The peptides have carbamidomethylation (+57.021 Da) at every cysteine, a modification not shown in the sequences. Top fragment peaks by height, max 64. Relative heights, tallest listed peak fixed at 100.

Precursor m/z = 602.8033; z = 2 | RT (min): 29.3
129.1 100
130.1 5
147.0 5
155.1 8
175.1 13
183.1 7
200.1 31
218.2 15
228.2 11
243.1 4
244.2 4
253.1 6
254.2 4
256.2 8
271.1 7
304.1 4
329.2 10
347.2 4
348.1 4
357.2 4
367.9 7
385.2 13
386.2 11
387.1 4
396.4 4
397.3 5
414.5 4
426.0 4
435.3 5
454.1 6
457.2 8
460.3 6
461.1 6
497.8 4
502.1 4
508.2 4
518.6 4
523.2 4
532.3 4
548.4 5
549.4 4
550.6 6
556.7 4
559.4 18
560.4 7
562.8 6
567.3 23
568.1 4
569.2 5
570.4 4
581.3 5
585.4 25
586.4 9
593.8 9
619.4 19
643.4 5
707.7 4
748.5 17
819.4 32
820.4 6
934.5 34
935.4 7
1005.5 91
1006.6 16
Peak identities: 175.1 y1 +R | 304.1 y2 +E | 435.3 y3 +M | 548.4 y4 +L | 619.4 y5 +A | 748.5 y6 +E | 819.4 y7 +A | 934.5 y8 +D | 1005.5 y9 +A | 567.3 y10++ +K | 200.1 b2 +AK | 271.1 b3 +A | 386.2 b4 +D | 457.2 b5 +A | 329.2 b7++ +EA | 183.1 b2-NH3 | 253.1 b3-H2O | 569.2 b6-NH3 | 243.1 a3 | 593.8 p-H2O++ | 387.1 b4 13C | 820.4 y7 13C | 935.4 y8 13C | 1006.6 y9 13C
Sequences that fit:
1. AKADAEALMER - 0.99
Mods: none
Calculated mass: 1203.5918 Da
Mass error: +0.2 ppm
Share of listed intensity explained: 52%
Bonds covered: 10 of 10
Protein: ATP synthase subunit b (atpF, A0A7Y7QW15)
Location: 150-160
Stretches of unproven order: none

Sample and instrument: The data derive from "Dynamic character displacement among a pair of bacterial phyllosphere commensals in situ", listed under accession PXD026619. The study covers Rhizobium sp. Leaf68 and Sphingomonas sp. Leaf257. Cleaved with trypsin. Recorded with HCD fragmentation (instrument: Orbitrap Fusion). Low-resolution MS/MS; allow 0.5 m/z on fragment masses.